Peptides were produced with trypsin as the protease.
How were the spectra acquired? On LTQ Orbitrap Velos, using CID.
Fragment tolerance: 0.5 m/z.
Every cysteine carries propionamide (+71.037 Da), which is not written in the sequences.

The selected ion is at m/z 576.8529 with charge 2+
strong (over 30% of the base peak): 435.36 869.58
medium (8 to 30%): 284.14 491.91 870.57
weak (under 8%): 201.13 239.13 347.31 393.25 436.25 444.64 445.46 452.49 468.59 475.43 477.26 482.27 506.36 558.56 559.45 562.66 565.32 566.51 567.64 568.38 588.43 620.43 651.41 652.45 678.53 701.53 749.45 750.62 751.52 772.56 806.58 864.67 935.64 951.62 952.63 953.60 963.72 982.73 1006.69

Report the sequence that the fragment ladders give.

With a charge of 2+, the precursor at m/z 576.8529 amounts to 1151.691 Da as a neutral molecule.

y ions, from the C-terminus, starting at water plus a proton (19.018):
y? 347.31: +328.29 = a gap of unknown composition
y? 475.43: +128.12 = K/Q
y? 588.43: +113.00 = L/I
y? 701.53: +113.10 = L/I
y? 772.56: +71.03 = A
y? 869.58: +97.02 = P
Last y ion to MH+: 283.12 = tentatively P + W, order unknown

b series, N-terminal end first, starting from the mass of a proton (1.007):
b? 284.14: +283.13 = tentatively P + W, order unknown
b? 565.32: +281.18 = a gap of unknown composition
b? 678.53: +113.21 = L/I
b? 806.58: +128.05 = K/Q
b? 935.64: +129.06 = E
b? 1006.69: +71.05 = A
From the final b ion to the full peptide (MH+, water subtracted): 128.00 = K/Q

Reading, N- to C-terminus: <283.13>PALL(K/Q)EA(K/Q) (unresolved stretches are given as masses). L = Leu or Ile.

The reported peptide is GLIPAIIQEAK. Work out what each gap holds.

The gap of 283.13 is GLI, calculated 283.190.
Peptide mass: 1151.691 Da (calculated).

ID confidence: confident, 99%
Ion assignments:
y8: 869.58
y8++: 435.36
y8 isotope: 870.57
y9++: 491.91
b3: 284.14
b6: 565.32
y5: 588.43
y6: 701.53
y4: 475.43
y7: 772.56
b7: 678.53
b8: 806.58
b10: 1006.69
b6 isotope: 566.51
b9: 935.64
y3: 347.31